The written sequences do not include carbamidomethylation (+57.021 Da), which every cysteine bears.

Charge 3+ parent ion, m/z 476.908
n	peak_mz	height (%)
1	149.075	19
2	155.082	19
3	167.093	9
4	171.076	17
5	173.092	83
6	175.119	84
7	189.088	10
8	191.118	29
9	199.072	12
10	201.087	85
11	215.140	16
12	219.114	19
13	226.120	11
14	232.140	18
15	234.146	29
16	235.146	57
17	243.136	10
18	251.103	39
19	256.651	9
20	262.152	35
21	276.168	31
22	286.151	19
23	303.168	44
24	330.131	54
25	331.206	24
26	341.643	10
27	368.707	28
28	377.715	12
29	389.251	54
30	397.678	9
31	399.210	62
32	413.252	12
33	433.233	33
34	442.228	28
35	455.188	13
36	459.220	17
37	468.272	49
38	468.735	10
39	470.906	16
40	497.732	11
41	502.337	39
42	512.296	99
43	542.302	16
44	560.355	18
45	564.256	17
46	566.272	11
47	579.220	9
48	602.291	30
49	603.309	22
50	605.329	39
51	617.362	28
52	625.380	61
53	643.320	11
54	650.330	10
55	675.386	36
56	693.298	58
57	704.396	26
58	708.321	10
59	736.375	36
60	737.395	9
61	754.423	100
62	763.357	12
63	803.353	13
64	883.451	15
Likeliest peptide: ESEHNKSDIITR
ID confidence: 99%
Modifications: none
Monoisotopic mass: 1427.7005 Da
Share of listed intensity explained: 19%
Bond coverage: 7 of 11
Fragment annotation: 175.119 y(1), 276.168 y(2), 389.251 y(3), 502.337 y(4), 617.362 y(5), 704.396 y(6), 542.302 y(9)^2+, 199.072 b(2)-H2O, 579.220 b(5)-H2O, 397.678 b(7)-H2O^2+, 455.188 b(8)-H2O^2+, 189.088 a(2), 470.906 prec-H2O^3+

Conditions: The sample was prepared from Bombyx mori. The sample: material: whole animal; time: pupa, day 3 post-pupation; stage: pupa. The proteins had been digested by trypsin. Instrument and fragmentation method: Orbitrap Exploris 480, HCD.